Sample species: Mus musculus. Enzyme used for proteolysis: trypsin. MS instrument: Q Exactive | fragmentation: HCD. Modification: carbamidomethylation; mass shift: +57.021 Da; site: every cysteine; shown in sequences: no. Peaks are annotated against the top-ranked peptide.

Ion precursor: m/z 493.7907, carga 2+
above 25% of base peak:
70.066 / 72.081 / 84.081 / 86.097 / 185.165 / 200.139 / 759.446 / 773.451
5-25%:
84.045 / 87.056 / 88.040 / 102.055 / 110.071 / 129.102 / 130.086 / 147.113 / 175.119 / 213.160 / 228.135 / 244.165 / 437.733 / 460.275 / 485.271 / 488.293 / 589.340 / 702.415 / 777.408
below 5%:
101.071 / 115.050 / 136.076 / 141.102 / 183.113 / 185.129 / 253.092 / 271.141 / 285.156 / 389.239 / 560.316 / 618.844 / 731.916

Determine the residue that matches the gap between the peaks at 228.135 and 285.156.
The residue mass of glycine (G) is 57.021, which matches the gap of 57.021.

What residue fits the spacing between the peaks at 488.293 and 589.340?
A gap of 101.047 fits threonine (T), residue mass 101.048.

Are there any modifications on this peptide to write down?
Yes; a diglycine remnant of ubiquitin on K6.

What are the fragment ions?
175.12 y1 | 488.29 y3 | 589.34 y4 | 759.45 y6 | 228.14 b2 | 285.16 b3 | 87.06 a1 | 200.14 a2 | 485.27 parent-NH3(2+) | 86.10 imm L/I

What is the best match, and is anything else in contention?
NIGLTK[GG]AR [very strong]

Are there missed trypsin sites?
None were missed.